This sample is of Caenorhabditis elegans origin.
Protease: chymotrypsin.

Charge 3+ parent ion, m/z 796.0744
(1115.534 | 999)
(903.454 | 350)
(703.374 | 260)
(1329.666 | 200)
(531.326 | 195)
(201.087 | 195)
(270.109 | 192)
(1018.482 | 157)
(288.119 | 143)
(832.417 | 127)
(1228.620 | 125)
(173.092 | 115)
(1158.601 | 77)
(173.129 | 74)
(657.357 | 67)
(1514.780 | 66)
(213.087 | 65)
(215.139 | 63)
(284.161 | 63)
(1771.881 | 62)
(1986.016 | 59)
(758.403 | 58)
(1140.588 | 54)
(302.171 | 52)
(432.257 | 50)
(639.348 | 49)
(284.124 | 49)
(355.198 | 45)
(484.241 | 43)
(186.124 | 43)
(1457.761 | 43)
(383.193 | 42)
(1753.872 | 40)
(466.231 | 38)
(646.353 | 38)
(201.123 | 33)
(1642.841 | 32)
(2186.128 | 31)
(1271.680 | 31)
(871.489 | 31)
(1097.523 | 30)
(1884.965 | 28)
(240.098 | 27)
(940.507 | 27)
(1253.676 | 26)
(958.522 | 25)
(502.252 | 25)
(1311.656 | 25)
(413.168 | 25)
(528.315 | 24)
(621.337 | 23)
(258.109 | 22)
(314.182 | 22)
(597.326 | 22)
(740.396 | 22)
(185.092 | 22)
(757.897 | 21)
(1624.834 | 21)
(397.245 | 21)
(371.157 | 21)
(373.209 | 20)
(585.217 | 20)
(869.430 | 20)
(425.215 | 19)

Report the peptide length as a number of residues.
Peptide length = 23 residues.

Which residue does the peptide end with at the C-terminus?
Leucine or isoleucine (L/I)

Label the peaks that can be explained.
y4 at 432.257; y5 +V at 531.326; y6 +D at 646.353; y7 +G at 703.374; y8 +E at 832.417; y9 +A at 903.454; y10 +D at 1018.482; y11 +P at 1115.534; y12 +L at 1228.620; y13 +T at 1329.666; y14 +K at 1457.761; y15 +G at 1514.780; y15++ at 757.897; y16 +Q at 1642.841; y17 +E at 1771.881; y18 +I at 1884.965; y19 +T at 1986.016; y21 +SI at 2186.128; b2 +AE at 201.087; b3 +S at 288.119; b5 +IT at 502.252; b11 at 1158.601; b12 +L at 1271.680; y11-H2O at 1097.523; y13-H2O at 1311.656; y16-H2O at 1624.834; y17-H2O at 1753.872; b3-H2O at 270.109; b4-H2O at 383.193; b5-H2O at 484.241; b6-H2O at 597.326; b11-H2O at 1140.588; b12-H2O at 1253.676; a2 at 173.092; SI-CO internal at 173.129; PD-CO internal at 185.092; GK internal at 186.124; SI internal at 201.123; PD internal at 213.087; IT internal at 215.139; EQ-H2O internal at 240.098; EQ internal at 258.109; PDA internal at 284.124; SIT-H2O internal at 284.161; SIT internal at 302.171; QGK internal at 314.182; PDAE internal at 413.168; PDAEGD internal at 585.217

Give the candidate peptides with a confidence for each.
#1 AESITIEQGKTLPDAEGDVSRGL: 99%

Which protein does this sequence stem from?
Probable methylmalonate-semialdehyde/malonate-semialdehyde dehydrogenase [acylating], mitochondrial (alh-8, P52713), residues 110 to 132.

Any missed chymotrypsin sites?
It has none.